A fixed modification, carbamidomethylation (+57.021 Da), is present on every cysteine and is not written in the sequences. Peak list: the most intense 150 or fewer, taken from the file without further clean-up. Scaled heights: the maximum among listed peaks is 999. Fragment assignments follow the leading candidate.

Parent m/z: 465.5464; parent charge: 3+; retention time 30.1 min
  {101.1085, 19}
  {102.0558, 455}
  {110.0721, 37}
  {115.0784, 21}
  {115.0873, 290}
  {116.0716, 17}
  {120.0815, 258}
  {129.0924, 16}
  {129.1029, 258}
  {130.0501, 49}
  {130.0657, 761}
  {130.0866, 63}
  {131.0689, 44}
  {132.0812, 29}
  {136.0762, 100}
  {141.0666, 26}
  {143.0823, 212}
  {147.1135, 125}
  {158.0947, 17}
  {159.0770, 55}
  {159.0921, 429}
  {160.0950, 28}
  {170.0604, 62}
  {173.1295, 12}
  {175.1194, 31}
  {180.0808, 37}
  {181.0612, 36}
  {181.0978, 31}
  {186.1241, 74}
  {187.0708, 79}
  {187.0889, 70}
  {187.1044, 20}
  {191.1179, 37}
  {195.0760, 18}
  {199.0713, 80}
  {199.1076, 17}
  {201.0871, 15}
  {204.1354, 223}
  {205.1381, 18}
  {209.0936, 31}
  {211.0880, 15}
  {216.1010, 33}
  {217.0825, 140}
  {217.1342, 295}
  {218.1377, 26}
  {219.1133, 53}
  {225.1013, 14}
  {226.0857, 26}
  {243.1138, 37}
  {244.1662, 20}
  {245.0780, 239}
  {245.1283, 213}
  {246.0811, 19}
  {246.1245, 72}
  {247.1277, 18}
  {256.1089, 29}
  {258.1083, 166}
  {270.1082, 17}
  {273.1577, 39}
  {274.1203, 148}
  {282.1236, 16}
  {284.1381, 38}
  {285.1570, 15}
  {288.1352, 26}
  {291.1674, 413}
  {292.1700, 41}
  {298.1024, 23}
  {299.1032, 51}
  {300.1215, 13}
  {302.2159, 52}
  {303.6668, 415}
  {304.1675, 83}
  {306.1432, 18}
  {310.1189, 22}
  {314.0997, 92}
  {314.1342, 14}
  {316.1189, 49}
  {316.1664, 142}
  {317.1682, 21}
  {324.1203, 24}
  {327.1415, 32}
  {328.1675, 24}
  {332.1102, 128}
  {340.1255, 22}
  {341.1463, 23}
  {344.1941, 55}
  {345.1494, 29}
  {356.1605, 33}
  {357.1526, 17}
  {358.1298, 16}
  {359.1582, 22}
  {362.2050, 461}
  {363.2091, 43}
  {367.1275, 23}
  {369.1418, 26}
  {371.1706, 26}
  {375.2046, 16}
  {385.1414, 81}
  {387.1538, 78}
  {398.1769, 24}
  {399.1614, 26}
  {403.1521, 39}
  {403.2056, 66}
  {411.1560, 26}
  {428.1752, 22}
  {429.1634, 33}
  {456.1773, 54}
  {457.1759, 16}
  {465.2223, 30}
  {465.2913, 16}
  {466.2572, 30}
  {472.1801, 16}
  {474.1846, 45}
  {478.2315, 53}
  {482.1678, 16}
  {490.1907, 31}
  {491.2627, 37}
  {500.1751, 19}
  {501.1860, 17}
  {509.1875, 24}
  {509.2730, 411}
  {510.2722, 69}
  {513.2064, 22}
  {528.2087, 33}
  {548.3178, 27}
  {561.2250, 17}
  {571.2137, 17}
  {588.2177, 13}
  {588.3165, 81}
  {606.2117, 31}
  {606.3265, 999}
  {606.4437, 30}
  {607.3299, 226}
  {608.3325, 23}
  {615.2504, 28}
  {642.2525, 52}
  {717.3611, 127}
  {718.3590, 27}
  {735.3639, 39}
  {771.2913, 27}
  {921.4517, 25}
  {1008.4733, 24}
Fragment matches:
| m/z | ion |
|---|---|
| 101.1085 | imm. K |
| 102.0558 | imm. E |
| 115.0873 | a2 |
| 120.0815 | imm. F |
| 129.1029 | y1-H2O |
| 130.0866 | y1-NH3 |
| 141.0666 | internal AS-H2O |
| 143.0823 | b2 |
| 147.1135 | y1 |
| 159.0770 | internal AS |
| 159.0921 | imm. W |
| 160.0950 | imm. W iso1 |
| 186.1241 | y2-H2O |
| 187.0708 | internal AD |
| 191.1179 | internal FA-CO |
| 199.0713 | internal ES-H2O |
| 204.1354 | y2 |
| 205.1381 | y2 iso1 |
| 217.0825 | internal ES |
| 217.1342 | internal PF-CO |
| 218.1377 | internal PF-CO iso1 |
| 219.1133 | internal FA |
| 245.0780 | internal DE |
| 245.1283 | internal PF |
| 246.0811 | internal DE iso1 |
| 246.1245 | internal SW-CO |
| 247.1277 | internal SW-CO iso1 |
| 256.1089 | internal SW-H2O |
| 258.1083 | b3 |
| 273.1577 | y3-H2O |
| 274.1203 | internal SW |
| 288.1352 | internal FAS-H2O |
| 291.1674 | y3 |
| 292.1700 | y3 iso1 |
| 303.6668 | y6^2 |
| 304.1675 | y6^2 iso1 |
| 306.1432 | internal FAS |
| 314.0997 | internal DES-H2O |
| 316.1664 | internal PFA |
| 317.1682 | internal PFA iso1 |
| 332.1102 | internal DES |
| 344.1941 | y4-H2O |
| 359.1582 | a4 |
| 362.2050 | y4 |
| 363.2091 | y4 iso1 |
| 369.1418 | b4-H2O |
| 387.1538 | b4 |
| 456.1773 | b5-H2O |
| 474.1846 | b5 |
| 491.2627 | y5-H2O |
| 509.2730 | y5 |
| 510.2722 | y5 iso1 |
| 588.3165 | y6-H2O |
| 606.3265 | y6 |
| 607.3299 | y6 iso1 |
| 608.3325 | y6 iso2 |
| 642.2525 | b6-H2O |
| 717.3611 | y7-H2O |
| 718.3590 | y7-H2O iso1 |
| 735.3639 | y7 |
| 771.2913 | b7-H2O |
| 921.4517 | y8 |
| 1008.4733 | y9 |
Sequence: AADESWEPFASGK
Match confidence: high, 99%
Mods: none; Backbone bonds with an ion: 11 of 12; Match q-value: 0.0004; Neutral mass: 1393.617 Da; Stretches of unproven order: none

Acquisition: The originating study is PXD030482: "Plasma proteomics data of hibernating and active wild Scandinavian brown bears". Origin (species): Ursus arctos arctos. Experimental condition: material: blood plasma (EDTA); extract: 50K MWCO filter permeate. The proteins had been digested by trypsin. Run on Q Exactive HF, fragmented with HCD.